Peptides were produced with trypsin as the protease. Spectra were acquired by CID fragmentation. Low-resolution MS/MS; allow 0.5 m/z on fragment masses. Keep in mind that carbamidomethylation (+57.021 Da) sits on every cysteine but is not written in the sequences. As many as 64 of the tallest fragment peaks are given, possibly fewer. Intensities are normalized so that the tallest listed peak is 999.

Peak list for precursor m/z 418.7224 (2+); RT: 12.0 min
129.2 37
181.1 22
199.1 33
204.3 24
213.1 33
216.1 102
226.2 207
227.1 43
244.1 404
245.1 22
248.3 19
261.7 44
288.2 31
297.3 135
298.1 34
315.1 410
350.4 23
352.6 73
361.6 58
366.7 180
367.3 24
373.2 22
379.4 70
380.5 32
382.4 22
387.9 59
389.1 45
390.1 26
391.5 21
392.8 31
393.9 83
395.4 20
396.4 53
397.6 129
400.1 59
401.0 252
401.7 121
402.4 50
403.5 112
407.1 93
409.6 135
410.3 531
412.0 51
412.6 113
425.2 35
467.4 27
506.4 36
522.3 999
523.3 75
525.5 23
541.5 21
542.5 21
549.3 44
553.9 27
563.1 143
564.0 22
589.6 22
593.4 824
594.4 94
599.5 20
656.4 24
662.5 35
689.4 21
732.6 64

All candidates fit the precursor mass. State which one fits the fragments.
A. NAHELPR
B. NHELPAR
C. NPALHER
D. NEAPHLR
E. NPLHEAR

It's D: NEAPHLR. Looking at matched b and y ions, we get 3 for A, 2 for B, 4 for C, 12 for D and 2 for E.

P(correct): 99%
Fragment assignments: a2 = 216.1, b2-H2O = 226.2, b2 = 244.1, y2 = 288.2, y5^2 or b3-H2O = 297.3, b3 = 315.1, prec-H2O^2 = 409.6, y3 = 425.2, y4 = 522.3, y4 13C = 523.3, b5 = 549.3, y5 = 593.4, y5 13C = 594.4